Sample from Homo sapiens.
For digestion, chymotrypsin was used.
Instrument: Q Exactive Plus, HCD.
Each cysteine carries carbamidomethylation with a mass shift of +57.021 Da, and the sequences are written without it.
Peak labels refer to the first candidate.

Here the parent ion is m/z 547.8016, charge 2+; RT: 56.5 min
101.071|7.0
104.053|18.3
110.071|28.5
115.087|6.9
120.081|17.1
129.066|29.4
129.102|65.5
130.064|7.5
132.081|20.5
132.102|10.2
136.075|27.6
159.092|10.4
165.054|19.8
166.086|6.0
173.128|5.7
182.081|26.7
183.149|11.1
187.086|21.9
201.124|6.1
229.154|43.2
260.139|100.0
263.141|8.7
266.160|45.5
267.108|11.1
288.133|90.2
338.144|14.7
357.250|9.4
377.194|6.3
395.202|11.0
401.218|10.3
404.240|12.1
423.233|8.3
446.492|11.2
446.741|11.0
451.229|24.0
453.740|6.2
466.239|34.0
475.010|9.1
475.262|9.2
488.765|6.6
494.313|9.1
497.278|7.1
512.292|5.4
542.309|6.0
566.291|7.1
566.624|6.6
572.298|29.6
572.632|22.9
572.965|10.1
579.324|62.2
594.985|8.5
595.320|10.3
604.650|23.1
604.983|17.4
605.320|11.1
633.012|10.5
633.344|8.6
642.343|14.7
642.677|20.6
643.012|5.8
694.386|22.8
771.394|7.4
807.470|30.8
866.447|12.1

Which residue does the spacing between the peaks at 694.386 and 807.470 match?
The residue matching the gap of 113.084 is leucine or isoleucine (L/I), residue mass 113.084.

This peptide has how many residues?
It contains 9 residues.

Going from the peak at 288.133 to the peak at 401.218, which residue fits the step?
The residue matching the gap of 113.085 is leucine or isoleucine (L/I), residue mass 113.084.

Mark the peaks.
132.10 = y1 | 229.15 = y2 | 357.25 = y3 | 694.39 = y6 | 807.47 = y7 | 404.24 = y7 2+ | 497.28 = y8 2+ | 288.13 = b2 | 401.22 = b3 | 866.45 = b7 | 488.77 = y8-NH3 2+ | 260.14 = a2 | 338.14 = AEH internal | 377.19 = EHK-H2O internal | 395.20 = EHK internal | 451.23 = LAEH internal | 466.24 = AEHK internal | 110.07 = imm(H) | 159.09 = imm(W)

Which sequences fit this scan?
TWLAEHKPL, very high, 99%

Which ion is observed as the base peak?
What appears at m/z 260.139 is a2, namely the first 2 residues (TW), charge 1+, minus CO.